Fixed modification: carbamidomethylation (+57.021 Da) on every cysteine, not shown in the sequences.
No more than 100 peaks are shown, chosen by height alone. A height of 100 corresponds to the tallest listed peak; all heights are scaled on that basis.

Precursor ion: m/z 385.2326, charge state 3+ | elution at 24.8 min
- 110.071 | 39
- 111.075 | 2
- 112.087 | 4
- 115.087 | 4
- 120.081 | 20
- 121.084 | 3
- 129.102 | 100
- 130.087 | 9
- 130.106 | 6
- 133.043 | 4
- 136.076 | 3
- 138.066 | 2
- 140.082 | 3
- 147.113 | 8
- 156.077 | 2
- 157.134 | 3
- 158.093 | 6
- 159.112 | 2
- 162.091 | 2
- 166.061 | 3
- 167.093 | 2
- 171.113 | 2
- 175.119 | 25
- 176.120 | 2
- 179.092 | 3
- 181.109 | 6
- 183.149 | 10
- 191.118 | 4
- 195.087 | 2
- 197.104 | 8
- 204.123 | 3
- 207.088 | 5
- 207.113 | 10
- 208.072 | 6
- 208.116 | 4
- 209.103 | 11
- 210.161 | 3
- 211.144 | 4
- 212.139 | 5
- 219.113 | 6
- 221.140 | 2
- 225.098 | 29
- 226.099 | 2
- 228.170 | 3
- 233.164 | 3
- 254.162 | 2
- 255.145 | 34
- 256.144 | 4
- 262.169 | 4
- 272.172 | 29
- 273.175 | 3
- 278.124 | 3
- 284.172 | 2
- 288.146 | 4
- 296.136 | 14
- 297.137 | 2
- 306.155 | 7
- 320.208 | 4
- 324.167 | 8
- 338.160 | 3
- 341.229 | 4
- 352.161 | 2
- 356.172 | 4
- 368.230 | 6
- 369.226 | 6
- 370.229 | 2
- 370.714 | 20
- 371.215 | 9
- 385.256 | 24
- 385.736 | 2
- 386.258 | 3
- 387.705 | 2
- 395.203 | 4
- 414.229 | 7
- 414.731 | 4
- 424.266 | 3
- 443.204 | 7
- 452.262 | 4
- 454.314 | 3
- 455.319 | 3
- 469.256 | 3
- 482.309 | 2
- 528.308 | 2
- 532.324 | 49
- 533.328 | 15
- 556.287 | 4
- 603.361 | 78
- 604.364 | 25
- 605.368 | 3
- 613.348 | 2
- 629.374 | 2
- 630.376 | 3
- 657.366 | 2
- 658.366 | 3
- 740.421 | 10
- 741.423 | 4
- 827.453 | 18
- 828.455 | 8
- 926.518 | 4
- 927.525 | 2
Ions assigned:
y1 +R: 175.119
y2 +P: 272.172
y4 +FL: 532.324
y5 +A: 603.361
y6 +H: 740.421
y6++: 370.714
y7 +S: 827.453
y7++: 414.229
y8 +V: 926.518
b2 +VK: 228.170
y1-NH3: 158.093
y2-H2O: 254.162
y2-NH3: 255.145
y3-NH3: 368.230
b2-H2O: 210.161
b2-NH3: 211.144
int. HA-CO: 181.109
int. AF-CO: 191.118
int. SH-CO: 197.104
int. SH-H2O: 207.088
int. HA: 209.103
int. AF: 219.113
int. SH: 225.098
int. SHA-H2O: 278.124
int. SHA: 296.136
int. VSH-H2O: 306.155
int. VSH: 324.167
int. HAF: 356.172
int. VSHA: 395.203
int. SHAF: 443.204
int. KVSH: 452.262
int. HAFL: 469.256
imm. H: 110.071
imm. R-NH3: 112.087
imm. F: 120.081
imm. H isotope: 111.075
imm. F isotope: 121.084
y2 isotope: 273.175
int. SHA isotope: 297.137
y6++ isotope: 371.215
y7++ isotope: 414.731
y4 isotope: 533.328
y5 isotope: 604.364
y5 2nd isotope: 605.368
y6 isotope: 741.423
y7 isotope: 828.455
y8 isotope: 927.525
Call: VKVSHAFLPR, very high
Mods: none
Monoisotopic mass: 1152.6768 Da
Error: -0.7 ppm
Matched intensity: 65%
Bond coverage: 7 of 9
Precursor neutral mass: 1152.676 Da
Residues whose order the peaks leave open: V1-K2, F7-L8

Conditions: Experimental condition: run type: standard. The spectra were recorded with HCD fragmentation. The peptides are synthetic standards.